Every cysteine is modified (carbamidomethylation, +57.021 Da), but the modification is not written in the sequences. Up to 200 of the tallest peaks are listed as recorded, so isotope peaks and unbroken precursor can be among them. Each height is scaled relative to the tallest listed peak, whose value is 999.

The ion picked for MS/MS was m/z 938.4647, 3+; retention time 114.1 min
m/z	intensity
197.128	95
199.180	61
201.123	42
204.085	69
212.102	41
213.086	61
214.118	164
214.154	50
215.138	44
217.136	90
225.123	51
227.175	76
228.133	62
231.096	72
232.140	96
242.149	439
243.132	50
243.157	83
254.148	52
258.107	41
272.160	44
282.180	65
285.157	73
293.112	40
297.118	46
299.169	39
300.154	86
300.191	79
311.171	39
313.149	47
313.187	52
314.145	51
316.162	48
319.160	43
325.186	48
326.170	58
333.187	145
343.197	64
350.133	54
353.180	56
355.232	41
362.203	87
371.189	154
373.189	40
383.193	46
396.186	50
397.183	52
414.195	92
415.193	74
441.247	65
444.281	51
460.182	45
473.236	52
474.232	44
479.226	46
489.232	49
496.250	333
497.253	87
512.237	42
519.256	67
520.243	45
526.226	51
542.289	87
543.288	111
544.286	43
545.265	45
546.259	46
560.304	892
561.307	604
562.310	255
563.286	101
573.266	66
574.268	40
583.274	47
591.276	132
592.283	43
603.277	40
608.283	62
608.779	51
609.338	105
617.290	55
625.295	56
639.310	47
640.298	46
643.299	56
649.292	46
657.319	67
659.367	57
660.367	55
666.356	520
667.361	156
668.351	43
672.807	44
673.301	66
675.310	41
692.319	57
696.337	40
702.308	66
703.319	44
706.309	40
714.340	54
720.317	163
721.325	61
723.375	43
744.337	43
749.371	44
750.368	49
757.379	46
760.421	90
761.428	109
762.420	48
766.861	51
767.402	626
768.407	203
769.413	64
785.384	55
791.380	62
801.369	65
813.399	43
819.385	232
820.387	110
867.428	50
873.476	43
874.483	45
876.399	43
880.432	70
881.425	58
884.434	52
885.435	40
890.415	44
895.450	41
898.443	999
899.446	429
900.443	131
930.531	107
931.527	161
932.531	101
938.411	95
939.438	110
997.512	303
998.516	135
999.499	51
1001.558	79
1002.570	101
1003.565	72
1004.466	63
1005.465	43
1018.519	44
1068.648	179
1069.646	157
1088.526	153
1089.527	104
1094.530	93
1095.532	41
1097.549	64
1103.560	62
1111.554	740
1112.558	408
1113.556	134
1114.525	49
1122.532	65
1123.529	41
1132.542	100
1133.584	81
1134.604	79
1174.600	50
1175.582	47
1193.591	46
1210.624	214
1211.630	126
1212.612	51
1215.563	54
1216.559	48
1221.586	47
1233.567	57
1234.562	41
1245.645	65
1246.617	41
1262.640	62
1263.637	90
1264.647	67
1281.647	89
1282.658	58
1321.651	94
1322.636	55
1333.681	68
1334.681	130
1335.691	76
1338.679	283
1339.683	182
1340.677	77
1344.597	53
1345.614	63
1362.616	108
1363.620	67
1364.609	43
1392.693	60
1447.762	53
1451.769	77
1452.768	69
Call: AGLEGYEVGQQTELGAVNVMTGIYTGR
Match probability: 99%
Modified residues: none
Formula: C121H193N33O42S
Monoisotopic mass: 2812.3702 Da
Precursor mass error: +0.8 ppm
Explained intensity: 53%
Cleavages seen: 20 of 26
Order not fixed by the main ion series: A1-L3, G9-Q10, Q11-T12, G15-A16, G26-R27
Fragment annotation: 232.140 -> y2 | 333.187 -> y3 | 496.250 -> y4 | 609.338 -> y5 | 666.356 -> y6 | 767.402 -> y7 | 898.443 -> y8 | 997.512 -> y9 | 1111.554 -> y10 | 1210.624 -> y11 | 1338.679 -> y13 | 1451.769 -> y14 | 1193.591 -> y22++ | 242.149 -> b3 | 371.189 -> b4 | 591.276 -> b6 | 720.317 -> b7 | 819.385 -> b8 | 1004.466 -> b10 | 1233.567 -> b12 | 1362.616 -> b13 | 316.162 -> y3-NH3 | 479.226 -> y4-NH3 | 880.432 -> y8-H2O | 1094.530 -> y10-NH3 | 1321.651 -> y13-NH3 | 353.180 -> b4-H2O | 573.266 -> b6-H2O | 702.308 -> b7-H2O | 801.369 -> b8-H2O | 1215.563 -> b12-H2O | 1344.597 -> b13-H2O | 214.154 -> a3 | 343.197 -> a4 | 563.286 -> a6 | 692.319 -> a7 | 213.086 -> internal-TE-H2O | 214.118 -> internal-VN | 215.138 -> internal-LE-CO | 225.123 -> internal-LE-H2O | 228.133 -> internal-GAV | 231.096 -> internal-TE | 243.132 -> internal-LE | 254.148 -> internal-TGI-H2O | 272.160 -> internal-TGI | 285.157 -> internal-VGQ | 293.112 -> internal-YE | 300.154 -> internal-GLE | 313.187 -> internal-VNV | 314.145 -> internal-GQQ | 350.133 -> internal-EGY | 414.195 -> internal-EVGQ | 415.193 -> internal-GQQT | 497.253 -> y4 13C | 574.268 -> b6-H2O 13C | 592.283 -> b6 13C | 667.361 -> y6 13C | 721.325 -> b7 13C | 768.407 -> y7 13C | 769.413 -> y7 13C2 | 820.387 -> b8 13C | 899.446 -> y8 13C | 900.443 -> y8 13C2 | 998.516 -> y9 13C | 1005.465 -> b10 13C | 1095.532 -> y10-NH3 13C | 1112.558 -> y10 13C | 1113.556 -> y10 13C2 | 1211.630 -> y11 13C | 1216.559 -> b12-H2O 13C | 1234.562 -> b12 13C | 1339.683 -> y13 13C | 1340.677 -> y13 13C2 | 1363.620 -> b13 13C | 1452.768 -> y14 13C

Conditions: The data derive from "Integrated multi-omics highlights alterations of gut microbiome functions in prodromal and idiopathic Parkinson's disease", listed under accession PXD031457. Experimental condition: organism: human gut metagenome; material: feces. Proteolytic enzyme: trypsin. Which instrument? Q Exactive HF.